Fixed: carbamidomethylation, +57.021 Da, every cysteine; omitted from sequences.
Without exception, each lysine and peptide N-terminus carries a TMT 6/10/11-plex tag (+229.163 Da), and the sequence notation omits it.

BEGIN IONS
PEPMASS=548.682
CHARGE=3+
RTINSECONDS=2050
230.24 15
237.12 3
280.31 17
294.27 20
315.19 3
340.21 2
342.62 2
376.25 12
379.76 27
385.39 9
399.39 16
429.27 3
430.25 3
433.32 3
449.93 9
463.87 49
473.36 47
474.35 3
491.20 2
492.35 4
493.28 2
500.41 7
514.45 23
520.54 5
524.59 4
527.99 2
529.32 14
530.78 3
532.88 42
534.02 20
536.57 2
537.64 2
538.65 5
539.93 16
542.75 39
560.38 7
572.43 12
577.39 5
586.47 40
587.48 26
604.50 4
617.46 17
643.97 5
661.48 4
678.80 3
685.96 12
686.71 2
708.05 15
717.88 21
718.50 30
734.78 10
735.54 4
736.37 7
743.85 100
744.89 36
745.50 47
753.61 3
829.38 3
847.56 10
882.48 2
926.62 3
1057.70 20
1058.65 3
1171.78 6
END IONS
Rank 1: KPIETGSPK
Probability correct: 0.99
Modified residues: only the fixed ones; Formula: C66[13C]12H133N14[15N]3O20; Theoretical neutral mass: 1643.0226 Da; Matched intensity: 36%; Bond coverage: 7 of 8; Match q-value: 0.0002; Source protein: Serine/arginine-rich splicing factor 11 (SRSF11, Q05519); Residues: 443-451; Observed mass: 1643.024 Da; Order not fixed by the main ion series: P2-I3
Ion assignments:
294.27,b1++
376.25,y1
399.39,b3++
463.87,b4++
473.36,y2
474.35,y2 isotope
514.45,b5++
529.32,y8++
560.38,y3
577.39,b7-H2O++
586.47,b7++
617.46,y4
718.50,y5
847.56,y6
926.62,b4
1057.70,y8
1058.65,y8 isotope
1171.78,b7

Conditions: Taxonomy: Homo sapiens. The sample: run type: fraction series; strain: Jurkat; material: cells; health: T-cell acute lymphoblastic leukemia cell line; time: 4 hours; tmt channels: vehicle (DMSO) x3, ALV1 1 µM, ALV2 1 µM; fraction: 16. Proteins were digested with trypsin. Tandem mass spectra were obtained on Orbitrap Fusion Lumos by means of CID fragmentation. Fragment tolerance: 0.5 m/z.